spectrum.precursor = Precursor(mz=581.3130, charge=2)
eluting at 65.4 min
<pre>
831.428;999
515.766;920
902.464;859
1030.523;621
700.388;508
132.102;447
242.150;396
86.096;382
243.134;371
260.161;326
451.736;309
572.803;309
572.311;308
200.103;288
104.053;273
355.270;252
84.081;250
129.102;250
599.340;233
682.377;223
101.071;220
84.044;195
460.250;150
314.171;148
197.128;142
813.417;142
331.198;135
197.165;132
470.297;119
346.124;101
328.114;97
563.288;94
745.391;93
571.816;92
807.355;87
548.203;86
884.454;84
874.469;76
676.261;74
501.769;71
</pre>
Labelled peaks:
  132.102 y1
  260.161 y2
  331.198 y3
  563.288 y5
  807.355 y7
  355.270 b3
  470.297 b4
  599.340 b5
  700.388 b6
  831.428 b7
  902.464 b8
  451.736 b8++
  1030.523 b9
  515.766 b9++
  242.150 y2-H2O
  243.134 y2-NH3
  314.171 y3-NH3
  682.377 b6-H2O
  813.417 b7-H2O
  884.454 b8-H2O
  874.469 a8
  572.311 p-H2O++
  572.803 p-NH3++
  200.103 internal-AQ
  328.114 internal-DET-H2O
  346.124 internal-DET
  84.044 imm E-H2O
  84.081 imm K-NH3
  86.096 imm L/I
  101.071 imm Q
  104.053 imm M
Leading candidate: KIIDETMAQL [0.99]
Mass error: +0.3 ppm | Share of listed intensity explained: 90% | Bonds covered: 7 of 9 | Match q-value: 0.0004 | Protein: Structural maintenance of chromosomes protein 1A (SMC1A, Q14683) | Observed mass: 1160.611 Da | Residues whose order the peaks leave open: K1-I3

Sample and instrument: The sample analysed here came from Homo sapiens. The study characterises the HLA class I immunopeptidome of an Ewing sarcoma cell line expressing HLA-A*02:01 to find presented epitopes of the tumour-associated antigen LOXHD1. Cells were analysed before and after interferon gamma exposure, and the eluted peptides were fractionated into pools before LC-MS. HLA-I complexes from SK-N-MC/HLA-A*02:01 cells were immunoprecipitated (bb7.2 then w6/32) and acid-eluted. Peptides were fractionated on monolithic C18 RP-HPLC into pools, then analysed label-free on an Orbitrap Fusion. The sample: run type: fraction series; strain: SK-N-MC expressing HLA-A*02:01; material: cells; health: Ewing sarcoma; treatment: interferon gamma; dose: 100 IU/mL; time: 24 h; extract: HLA class I peptides (bb7.2 immunoprecipitation); fraction: 10. Proteolytic digestion was not part of the sample preparation. The spectra come from Orbitrap Fusion, and fragmentation was by HCD.